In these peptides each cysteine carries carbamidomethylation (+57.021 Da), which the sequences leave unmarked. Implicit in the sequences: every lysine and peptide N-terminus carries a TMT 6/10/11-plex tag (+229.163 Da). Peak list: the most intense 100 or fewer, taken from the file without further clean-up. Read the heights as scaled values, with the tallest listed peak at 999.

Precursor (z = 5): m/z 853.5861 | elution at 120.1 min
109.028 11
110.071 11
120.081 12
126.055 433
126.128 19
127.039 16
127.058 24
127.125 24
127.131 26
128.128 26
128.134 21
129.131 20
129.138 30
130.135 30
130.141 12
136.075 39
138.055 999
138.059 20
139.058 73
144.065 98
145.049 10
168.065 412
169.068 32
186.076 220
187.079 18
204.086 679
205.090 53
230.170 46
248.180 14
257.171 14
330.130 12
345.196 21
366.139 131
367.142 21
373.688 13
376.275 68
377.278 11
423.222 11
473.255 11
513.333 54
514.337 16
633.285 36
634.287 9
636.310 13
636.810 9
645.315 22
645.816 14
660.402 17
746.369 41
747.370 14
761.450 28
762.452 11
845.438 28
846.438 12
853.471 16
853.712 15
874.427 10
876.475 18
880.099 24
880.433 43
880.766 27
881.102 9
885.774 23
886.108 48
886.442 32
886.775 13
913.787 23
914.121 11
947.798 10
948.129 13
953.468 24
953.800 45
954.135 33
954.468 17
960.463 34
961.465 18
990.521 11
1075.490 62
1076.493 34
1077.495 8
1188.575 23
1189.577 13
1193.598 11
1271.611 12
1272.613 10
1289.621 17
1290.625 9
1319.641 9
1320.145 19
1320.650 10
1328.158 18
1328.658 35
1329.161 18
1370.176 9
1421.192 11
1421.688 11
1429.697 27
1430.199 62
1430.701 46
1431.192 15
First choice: DQCIVDDITYNVNDTFHK with an N-glycan of about 1607 Da, composition not settled, taking the precursor as the M+2 isotope peak, 90%
Assignments: 110.07: imm(H); 120.08: imm(F); 126.13: reporter; 127.13: reporter; 127.13: reporter; 128.13: reporter; 128.13: reporter; 129.13: reporter; 129.14: reporter; 130.14: reporter; 130.14: reporter; 136.08: imm(Y); 138.06: HexNAc fragment; 139.06: HexNAc fragment isotope; 144.07: HexNAc fragment; 168.07: HexNAc-2H2O; 169.07: HexNAc-2H2O isotope; 186.08: HexNAc-H2O; 187.08: HexNAc-H2O isotope; 204.09: HexNAc; 205.09: HexNAc isotope; 230.17: intact tag; 257.17: y2++; 330.13: internal VDD; 345.20: b1; 366.14: HexHexNAc; 367.14: HexHexNAc isotope; 376.28: y1; 377.28: y1 isotope; 473.26: b2; 513.33: y2; 514.34: y2 isotope; 633.29: b3; 634.29: b3 isotope; 660.40: y3; 746.37: b4; 747.37: b4 isotope; 761.45: y4; 762.45: y4 isotope; 845.44: b5; 846.44: b5 isotope; 876.48: y5; 885.77: Y0+++; 886.11: Y0+++ isotope; 886.44: Y0+++ 2nd isotope; 886.78: Y0+++ 3rd isotope; 953.47: Y1+++; 953.80: Y1+++ isotope; 954.14: Y1+++ 2nd isotope; 954.47: Y1+++ 3rd isotope; 960.46: b6; 961.47: b6 isotope; 990.52: y6; 1075.49: b7; 1076.49: b7 isotope; 1077.50: b7 2nd isotope; 1188.58: b8; 1189.58: b8 isotope; 1271.61: b9-H2O; 1272.61: b9-H2O isotope; 1289.62: b9; 1290.63: b9 isotope; 1328.16: Y0++; 1328.66: Y0++ isotope; 1329.16: Y0++ 2nd isotope; 1429.70: Y1++; 1430.20: Y1++ isotope; 1430.70: Y1++ 2nd isotope; 1431.19: Y1++ 3rd isotope

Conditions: Source species: Mus musculus. The sample: material: primary lung fibroblasts; tmt channels: control, hypoosmotic, hyperosmotic, low temperature, high temperature (duplicates) mixed in one run. Proteolytic enzyme: trypsin. Fragmentation: HCD; instrument: Q Exactive.